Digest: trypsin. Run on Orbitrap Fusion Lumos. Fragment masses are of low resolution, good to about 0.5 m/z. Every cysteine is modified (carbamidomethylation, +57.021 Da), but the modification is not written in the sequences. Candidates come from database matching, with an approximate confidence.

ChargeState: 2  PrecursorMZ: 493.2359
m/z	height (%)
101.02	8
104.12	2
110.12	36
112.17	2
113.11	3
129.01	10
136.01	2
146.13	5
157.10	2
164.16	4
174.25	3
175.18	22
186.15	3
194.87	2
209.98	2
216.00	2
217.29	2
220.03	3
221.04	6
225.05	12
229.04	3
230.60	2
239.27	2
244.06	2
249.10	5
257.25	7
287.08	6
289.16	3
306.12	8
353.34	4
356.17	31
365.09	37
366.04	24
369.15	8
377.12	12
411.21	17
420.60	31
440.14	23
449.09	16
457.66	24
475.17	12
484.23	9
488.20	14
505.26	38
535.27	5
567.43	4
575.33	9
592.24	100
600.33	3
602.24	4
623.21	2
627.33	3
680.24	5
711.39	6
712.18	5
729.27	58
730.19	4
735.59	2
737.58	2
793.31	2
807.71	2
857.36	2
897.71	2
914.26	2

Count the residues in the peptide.
Residues: 9.

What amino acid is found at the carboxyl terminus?
Arginine (R)

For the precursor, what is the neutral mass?
984.457 Da, obtained as 2 × (m/z − 1.00728).

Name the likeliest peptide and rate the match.
AGQHSQAMR [very strong, 99%]

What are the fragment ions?
ion	m/z
a2	101.02
immonium M	104.12
immonium H	110.12
b2	129.01
y1-H2O	157.10
y1	175.18
a3	229.04
y2-NH3	289.16
y2	306.12
y6-H2O²⁺	356.17
y6²⁺	365.09
y3	377.12
y8²⁺	457.66
p-H2O²⁺	484.23
y4-NH3	488.20
y4	505.26
y5	592.24
b7	680.24
y6-H2O	711.39
y6	729.27
y6 isotope	730.19
b8-H2O	793.31
y7	857.36

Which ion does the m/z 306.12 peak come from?
m/z 306.12 = y2; the last 2 residues (MR), charge 1+.

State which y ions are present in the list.
y1, y2, y3, y4, y5, y6, y7 and y8.

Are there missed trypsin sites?
The peptide contains none.

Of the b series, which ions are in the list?
b2 and b7.